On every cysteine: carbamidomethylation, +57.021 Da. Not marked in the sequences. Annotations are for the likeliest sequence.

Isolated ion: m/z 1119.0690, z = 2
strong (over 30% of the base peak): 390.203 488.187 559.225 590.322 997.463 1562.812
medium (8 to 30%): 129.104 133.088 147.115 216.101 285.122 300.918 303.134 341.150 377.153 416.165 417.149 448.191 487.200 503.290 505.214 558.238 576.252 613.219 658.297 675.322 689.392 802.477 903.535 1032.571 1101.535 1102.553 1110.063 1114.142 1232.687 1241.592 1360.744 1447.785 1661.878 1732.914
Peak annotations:
147.115,y1
390.203,y3
503.290,y4
590.322,y5
689.392,y6
802.477,y7
903.535,y8
1032.571,y9
1232.687,y11
1360.744,y12
1447.785,y13
1562.812,y14
1661.878,y15
1732.914,y16
216.101,b2
303.134,b3
505.214,b5
576.252,b6
675.322,b7
129.104,y1-18
285.122,b3-18
416.165,b4-18
417.149,b4-17
487.200,b5-18
488.187,b5-17
558.238,b6-18
559.225,b6-17
658.297,b7-17
1110.063,precursor-18^2+
377.153,int. SSMA
Candidate: QSSMAAVDSQISETLVSLNEK - 99%
Formula: C92H157N25O37S
Backbone bonds with an ion: 16 of 20
Protein match: Murein transglycosylase (CKN69_07065, A0A7Z8CYL9)
Location: 31-51
Protein's organism: Carnobacterium divergens

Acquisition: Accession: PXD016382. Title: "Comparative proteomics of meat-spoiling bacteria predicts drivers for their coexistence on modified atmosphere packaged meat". Proteins were subjected to digestion with trypsin. Instrument: Q Exactive HF-X, HCD.